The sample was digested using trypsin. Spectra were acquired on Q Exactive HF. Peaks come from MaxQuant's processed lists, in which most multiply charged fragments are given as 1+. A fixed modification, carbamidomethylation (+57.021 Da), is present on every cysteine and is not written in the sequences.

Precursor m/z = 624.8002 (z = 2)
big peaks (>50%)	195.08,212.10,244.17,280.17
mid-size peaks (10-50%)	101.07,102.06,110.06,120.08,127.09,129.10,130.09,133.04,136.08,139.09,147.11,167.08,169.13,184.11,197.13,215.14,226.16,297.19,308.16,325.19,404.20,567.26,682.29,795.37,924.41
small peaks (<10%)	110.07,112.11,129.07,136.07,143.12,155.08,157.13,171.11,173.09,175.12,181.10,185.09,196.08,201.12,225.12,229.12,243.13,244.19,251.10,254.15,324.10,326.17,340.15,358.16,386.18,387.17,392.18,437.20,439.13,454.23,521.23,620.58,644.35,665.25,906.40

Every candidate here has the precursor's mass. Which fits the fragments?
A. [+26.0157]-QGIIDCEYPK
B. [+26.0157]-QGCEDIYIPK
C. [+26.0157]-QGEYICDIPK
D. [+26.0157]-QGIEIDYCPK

Best fit: D

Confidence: 0.85
Explained peaks: 147.11 (y1), 244.17 (y2), 404.20 (y3), 567.26 (y4), 682.29 (y5), 795.37 (y6), 924.41 (y7), 155.08 (b1), 212.10 (b2), 325.19 (b3), 454.23 (b4), 129.10 (y1-H2O), 130.09 (y1-NH3), 226.16 (y2-H2O), 386.18 (y3-H2O), 387.17 (y3-NH3), 906.40 (y7-H2O), 195.08 (b2-NH3), 308.16 (b3-NH3), 437.20 (b4-NH3), 127.09 (a1), 184.11 (a2), 297.19 (a3), 143.12 (internal-GI-CO), 171.11 (internal-GI), 201.12 (internal-ID-CO), 215.14 (internal-IE-CO), 225.12 (internal-IE-H2O), 229.12 (internal-ID), 243.13 (internal-IE), 324.10 (internal-YC), 340.15 (internal-EID-H2O), 358.16 (internal-EID), 392.18 (internal-IDY), 439.13 (internal-DYC), 521.23 (internal-EIDY), 101.07 (Imm-Q), 102.06 (Imm-E), 133.04 (Imm-C(cam)), 136.08 (Imm-Y)